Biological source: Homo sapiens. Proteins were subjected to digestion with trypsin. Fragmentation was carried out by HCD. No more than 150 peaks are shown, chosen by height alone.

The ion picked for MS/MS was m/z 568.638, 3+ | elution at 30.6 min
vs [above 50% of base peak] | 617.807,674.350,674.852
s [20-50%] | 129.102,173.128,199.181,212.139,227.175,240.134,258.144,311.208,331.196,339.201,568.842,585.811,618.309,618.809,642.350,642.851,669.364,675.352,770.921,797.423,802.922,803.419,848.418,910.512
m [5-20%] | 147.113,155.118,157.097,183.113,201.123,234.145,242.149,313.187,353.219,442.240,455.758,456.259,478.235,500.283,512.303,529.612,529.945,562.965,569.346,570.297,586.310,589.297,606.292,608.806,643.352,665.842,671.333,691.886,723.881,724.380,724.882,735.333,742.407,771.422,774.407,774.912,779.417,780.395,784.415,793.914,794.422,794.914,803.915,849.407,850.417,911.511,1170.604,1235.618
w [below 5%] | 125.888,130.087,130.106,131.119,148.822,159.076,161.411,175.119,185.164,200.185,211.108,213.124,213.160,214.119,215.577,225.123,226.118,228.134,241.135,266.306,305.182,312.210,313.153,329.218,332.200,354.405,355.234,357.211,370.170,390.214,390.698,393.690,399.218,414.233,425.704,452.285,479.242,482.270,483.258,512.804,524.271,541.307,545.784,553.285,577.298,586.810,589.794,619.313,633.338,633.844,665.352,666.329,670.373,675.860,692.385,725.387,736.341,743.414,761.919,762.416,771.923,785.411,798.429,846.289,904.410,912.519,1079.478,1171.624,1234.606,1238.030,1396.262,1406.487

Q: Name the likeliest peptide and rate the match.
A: VGTVIGSNKLEQM[Oxidation]PSK
Confidence: 99%

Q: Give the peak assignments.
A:
m/z 129.102: a2
m/z 130.087: y1-NH3
m/z 130.106: a2 iso1
m/z 147.113: y1
m/z 157.097: b2
m/z 159.076: internal-GT
m/z 173.128: internal-TV-CO
m/z 183.113: internal-TV-H2O
m/z 185.164: internal-VI-CO
m/z 201.123: internal-TV
m/z 213.160: internal-VI
m/z 234.145: y2
m/z 240.134: b3-H2O
m/z 241.135: b3-H2O iso1
m/z 258.144: b3
m/z 313.187: y3-H2O
m/z 329.218: a4
m/z 331.196: y3
m/z 332.200: y3 iso1
m/z 339.201: b4-H2O
m/z 357.211: b4
m/z 414.233: y4-CH4SO
m/z 452.285: b5-H2O
m/z 478.235: y4
m/z 479.242: y4 iso1
m/z 545.784: y9²⁺
m/z 562.965: precursor-NH3³⁺
m/z 585.811: y11-CH4SO²⁺
m/z 586.310: y11-CH4SO²⁺ iso1
m/z 586.810: y11-CH4SO²⁺ iso2
m/z 589.297: y10²⁺
m/z 589.794: y10²⁺ iso1
m/z 606.292: y5
m/z 608.806: y11-H2O²⁺
m/z 617.807: y11²⁺
m/z 618.309: y11²⁺ iso1
m/z 618.809: y11²⁺ iso2
m/z 619.313: y11²⁺ iso3
m/z 642.350: y12-CH4SO²⁺
m/z 642.851: y12-CH4SO²⁺ iso1
m/z 643.352: y12-CH4SO²⁺ iso2
m/z 665.842: y12-NH3²⁺
m/z 671.333: y6-CH4SO
m/z 674.350: y12²⁺
m/z 674.852: y12²⁺ iso1
m/z 675.352: y12²⁺ iso2
m/z 691.886: y13-CH4SO²⁺
m/z 692.385: y13-CH4SO²⁺ iso1
m/z 723.881: y13²⁺
m/z 724.380: y13²⁺ iso1
m/z 724.882: y13²⁺ iso2
m/z 725.387: y13²⁺ iso3
m/z 735.333: y6
m/z 736.341: y6 iso1
m/z 742.407: y14-CH4SO²⁺
m/z 770.921: y15-CH4SO²⁺
m/z 771.422: y15-CH4SO²⁺ iso1
m/z 771.923: y15-CH4SO²⁺ iso2
m/z 774.407: y14²⁺
m/z 774.912: y14²⁺ iso1
m/z 784.415: y7-CH4SO
m/z 793.914: y15-H2O²⁺
m/z 794.422: y15-H2O²⁺ iso1
m/z 802.922: y15²⁺
m/z 803.419: y15²⁺ iso1
m/z 803.915: y15²⁺ iso2
m/z 848.418: y7
m/z 912.519: y8-CH4SO
m/z 1170.604: y11-CH4SO
m/z 1234.606: y11